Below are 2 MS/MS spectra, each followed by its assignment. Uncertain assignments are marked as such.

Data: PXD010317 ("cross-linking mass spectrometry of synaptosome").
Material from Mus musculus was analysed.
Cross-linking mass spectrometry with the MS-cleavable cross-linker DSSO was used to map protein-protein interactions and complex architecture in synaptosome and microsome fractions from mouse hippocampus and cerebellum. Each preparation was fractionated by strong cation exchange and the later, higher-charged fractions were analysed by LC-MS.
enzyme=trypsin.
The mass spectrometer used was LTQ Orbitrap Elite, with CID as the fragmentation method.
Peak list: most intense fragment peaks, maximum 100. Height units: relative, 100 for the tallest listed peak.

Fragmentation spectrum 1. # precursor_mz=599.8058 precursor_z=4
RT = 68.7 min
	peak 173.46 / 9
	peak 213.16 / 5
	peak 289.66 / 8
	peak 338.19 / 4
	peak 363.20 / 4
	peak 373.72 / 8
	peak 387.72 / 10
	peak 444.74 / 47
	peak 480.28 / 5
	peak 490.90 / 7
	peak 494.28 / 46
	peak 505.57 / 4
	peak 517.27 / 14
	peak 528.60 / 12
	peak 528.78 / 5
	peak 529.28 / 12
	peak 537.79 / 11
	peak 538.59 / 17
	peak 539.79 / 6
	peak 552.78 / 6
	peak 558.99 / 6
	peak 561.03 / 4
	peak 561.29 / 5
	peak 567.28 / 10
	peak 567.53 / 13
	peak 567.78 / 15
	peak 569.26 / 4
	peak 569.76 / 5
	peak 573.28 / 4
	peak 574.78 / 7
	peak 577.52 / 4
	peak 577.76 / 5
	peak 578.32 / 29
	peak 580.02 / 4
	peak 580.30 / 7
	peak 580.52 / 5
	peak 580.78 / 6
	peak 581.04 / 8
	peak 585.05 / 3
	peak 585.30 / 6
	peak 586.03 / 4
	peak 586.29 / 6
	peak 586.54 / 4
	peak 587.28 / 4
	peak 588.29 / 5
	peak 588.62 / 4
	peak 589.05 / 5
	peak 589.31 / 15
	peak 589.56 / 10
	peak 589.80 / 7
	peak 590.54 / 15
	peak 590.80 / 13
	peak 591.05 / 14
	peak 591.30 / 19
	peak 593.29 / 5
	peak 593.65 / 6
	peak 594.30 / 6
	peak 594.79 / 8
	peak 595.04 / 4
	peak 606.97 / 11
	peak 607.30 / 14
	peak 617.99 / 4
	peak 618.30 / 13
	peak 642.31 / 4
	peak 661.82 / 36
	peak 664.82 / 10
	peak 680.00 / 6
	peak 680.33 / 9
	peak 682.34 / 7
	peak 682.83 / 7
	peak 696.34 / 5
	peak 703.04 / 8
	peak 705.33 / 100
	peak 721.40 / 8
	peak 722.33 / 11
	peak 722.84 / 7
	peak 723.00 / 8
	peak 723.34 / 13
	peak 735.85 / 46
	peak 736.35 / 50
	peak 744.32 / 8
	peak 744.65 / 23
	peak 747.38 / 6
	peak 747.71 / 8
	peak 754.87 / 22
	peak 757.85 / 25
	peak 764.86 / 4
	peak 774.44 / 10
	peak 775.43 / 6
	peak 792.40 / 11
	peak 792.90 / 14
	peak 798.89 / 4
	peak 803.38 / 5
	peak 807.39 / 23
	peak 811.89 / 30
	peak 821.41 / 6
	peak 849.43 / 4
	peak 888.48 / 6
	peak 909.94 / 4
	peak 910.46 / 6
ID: [Carbamyl]-LHRGAPVNVSSSDLTGRQDTSR
Match confidence: 50%
Peak annotations:
mz,ion
363.20,y3 +TSR
517.27,y9++
574.78,y10++ +D
618.30,y11++ +S
661.82,y12++ +S
705.33,y13++ +S
754.87,y14++ +V
811.89,y15++ +N
909.94,y17++ +PV
606.97,y17+++
747.38,y21+++
578.32,b5
289.66,b5++
338.19,b6++ +P
774.44,b7 +V
387.72,b7++
888.48,b8 +N
444.74,b8++
494.28,b9++ +V
537.79,b10++ +S
682.34,b13++ +SSD
696.34,y13-H2O++
803.38,y15-NH3++
561.29,b5-NH3
528.78,b10-H2O++
529.28,b10-NH3++

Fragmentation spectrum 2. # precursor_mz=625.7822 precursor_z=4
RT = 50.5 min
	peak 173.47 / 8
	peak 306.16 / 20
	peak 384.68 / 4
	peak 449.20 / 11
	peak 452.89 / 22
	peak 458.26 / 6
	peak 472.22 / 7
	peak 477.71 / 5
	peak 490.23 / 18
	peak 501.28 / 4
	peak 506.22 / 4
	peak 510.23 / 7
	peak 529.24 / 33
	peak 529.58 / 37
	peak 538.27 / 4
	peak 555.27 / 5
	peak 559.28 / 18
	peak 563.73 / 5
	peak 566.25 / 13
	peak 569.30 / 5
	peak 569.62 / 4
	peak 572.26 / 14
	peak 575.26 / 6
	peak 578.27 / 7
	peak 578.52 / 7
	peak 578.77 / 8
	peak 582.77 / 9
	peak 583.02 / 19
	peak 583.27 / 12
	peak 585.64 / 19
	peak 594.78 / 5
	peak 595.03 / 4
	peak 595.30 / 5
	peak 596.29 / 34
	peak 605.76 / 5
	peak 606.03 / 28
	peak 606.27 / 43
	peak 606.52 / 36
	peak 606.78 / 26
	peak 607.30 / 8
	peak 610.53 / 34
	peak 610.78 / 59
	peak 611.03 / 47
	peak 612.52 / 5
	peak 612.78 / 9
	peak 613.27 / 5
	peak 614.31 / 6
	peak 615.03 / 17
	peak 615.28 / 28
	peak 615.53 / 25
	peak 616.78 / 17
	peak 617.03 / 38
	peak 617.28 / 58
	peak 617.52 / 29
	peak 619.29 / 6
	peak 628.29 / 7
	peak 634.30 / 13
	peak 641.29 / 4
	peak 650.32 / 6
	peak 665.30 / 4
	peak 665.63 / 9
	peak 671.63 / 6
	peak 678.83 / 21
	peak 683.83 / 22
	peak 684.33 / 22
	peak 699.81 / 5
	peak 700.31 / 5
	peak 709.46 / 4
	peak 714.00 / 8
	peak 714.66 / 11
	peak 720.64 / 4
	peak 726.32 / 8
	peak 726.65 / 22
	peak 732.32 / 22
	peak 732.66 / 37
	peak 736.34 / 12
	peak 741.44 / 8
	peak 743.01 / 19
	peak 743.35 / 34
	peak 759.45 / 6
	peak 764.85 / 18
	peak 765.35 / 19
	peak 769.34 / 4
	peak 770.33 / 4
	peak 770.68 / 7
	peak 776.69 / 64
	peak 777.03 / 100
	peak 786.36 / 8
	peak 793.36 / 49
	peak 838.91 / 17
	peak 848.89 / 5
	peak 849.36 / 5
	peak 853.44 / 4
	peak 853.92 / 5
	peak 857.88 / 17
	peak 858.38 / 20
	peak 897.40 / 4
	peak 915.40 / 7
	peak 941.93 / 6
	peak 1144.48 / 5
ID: ETSK[Carbamyl]EPAEGGDGSHRLGDAQEMR
Match confidence: 20%
Also possible: [Carbamyl]-ETSKEPAEGGDGSHRLGDAQEMR [10%]
These differ only in where the modification sits.
Peak annotations under the best match:
mz,ion
306.16,y2 +MR
634.30,y5 +AQE
538.27,y9++
650.32,y11++ +SH
678.83,y12++ +G
452.89,y12+++
736.34,y13++ +D
764.85,y14++ +G
510.23,y14+++
793.36,y15++ +G
529.24,y15+++
857.88,y16++ +E
572.26,y16+++
941.93,y18++ +PA
628.29,y18+++
786.36,b7
915.40,b8 +E
1144.48,b11 +GGD
732.32,b21+++
617.28,y5-NH3
849.36,y16-NH3++
769.34,b7-NH3
384.68,b7-H2O++
897.40,b8-H2O
449.20,b8-H2O++
477.71,b9-H2O++
506.22,b10-H2O++
563.73,b11-H2O++
529.58,y15+++ isotope
732.66,b21+++ isotope
765.35,y14++ isotope
858.38,y16++ isotope